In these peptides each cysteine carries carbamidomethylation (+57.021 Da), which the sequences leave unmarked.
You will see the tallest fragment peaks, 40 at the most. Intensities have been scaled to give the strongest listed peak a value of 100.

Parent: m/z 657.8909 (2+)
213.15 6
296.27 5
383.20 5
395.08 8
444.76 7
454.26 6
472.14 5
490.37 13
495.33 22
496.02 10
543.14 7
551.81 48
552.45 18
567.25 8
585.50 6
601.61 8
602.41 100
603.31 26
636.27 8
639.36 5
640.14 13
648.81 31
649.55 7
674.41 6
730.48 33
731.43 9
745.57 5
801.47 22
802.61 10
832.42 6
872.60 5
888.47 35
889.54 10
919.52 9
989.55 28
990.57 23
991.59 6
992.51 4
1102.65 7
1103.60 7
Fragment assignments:
213.15: b2
444.76: y8++
495.33: y9++
551.81: y10++
567.25: b6-H2O
585.50: b6
601.61: y11++
602.41: y5
603.31: y5 M+1
648.81: parent-H2O++
730.48: y6
731.43: y6 M+1
801.47: y7
802.61: y7 M+1
888.47: y8
889.54: y8 M+1
989.55: y9
1102.65: y10
Top candidate: LVITSAKPQTTR - 0.99
Calculated monoisotopic mass: 1313.7667 Da; Mass error: +0.4 ppm; Intensity explained: 70%; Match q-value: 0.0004; Precursor neutral mass: 1313.767 Da

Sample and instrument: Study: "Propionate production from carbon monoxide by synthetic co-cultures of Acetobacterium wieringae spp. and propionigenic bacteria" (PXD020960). The study covers Acetobacterium wieringae and Anaerotignum neopropionicum DSM 3847. The digesting enzyme was trypsin. The mass spectrometer used was LTQ Orbitrap, with CID as the fragmentation method. Fragment masses are of low resolution, good to about 0.5 m/z.